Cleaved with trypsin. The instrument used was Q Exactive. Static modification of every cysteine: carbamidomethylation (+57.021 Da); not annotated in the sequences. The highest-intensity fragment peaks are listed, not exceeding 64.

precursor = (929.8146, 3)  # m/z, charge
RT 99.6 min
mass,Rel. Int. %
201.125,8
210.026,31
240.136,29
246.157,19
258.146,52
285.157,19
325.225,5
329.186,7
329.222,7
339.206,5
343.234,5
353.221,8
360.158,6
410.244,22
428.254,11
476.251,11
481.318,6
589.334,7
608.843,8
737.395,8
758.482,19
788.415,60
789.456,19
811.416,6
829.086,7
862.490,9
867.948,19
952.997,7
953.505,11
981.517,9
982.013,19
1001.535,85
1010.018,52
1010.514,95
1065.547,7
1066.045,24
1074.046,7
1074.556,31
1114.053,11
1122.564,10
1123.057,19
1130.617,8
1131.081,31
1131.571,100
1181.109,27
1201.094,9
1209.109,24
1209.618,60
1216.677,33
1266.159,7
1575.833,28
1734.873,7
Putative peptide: AVSLGVNQGGGINFTNEKPDTVITEAR
P(correct): 99%
PTMs: none | Molecular formula: C119H195N35O42 | Calculated mass: 2786.4199 Da | Precursor mass error: +0.7 ppm
Peak labels: 240.14 -> b3-H2O, 246.16 -> y2, 258.15 -> b3, 285.16 -> internal GIN, 353.22 -> b4-H2O, 410.24 -> b5-H2O, 428.25 -> b5, 476.25 -> y4, 589.33 -> y5, 737.40 -> y13++, 789.46 -> y7, 867.95 -> y15++, 953.00 -> y17++, 953.51 -> y17++ 13C, 981.52 -> y18++, 982.01 -> y18++ 13C, 1001.54 -> y9, 1010.02 -> y19++, 1010.51 -> y19++ 13C, 1065.55 -> y20-NH3++, 1074.05 -> y20++, 1122.56 -> y21-NH3++, 1123.06 -> y21-NH3++ 13C, 1131.08 -> y21++, 1209.11 -> y23++, 1209.62 -> y23++ 13C, 1734.87 -> y15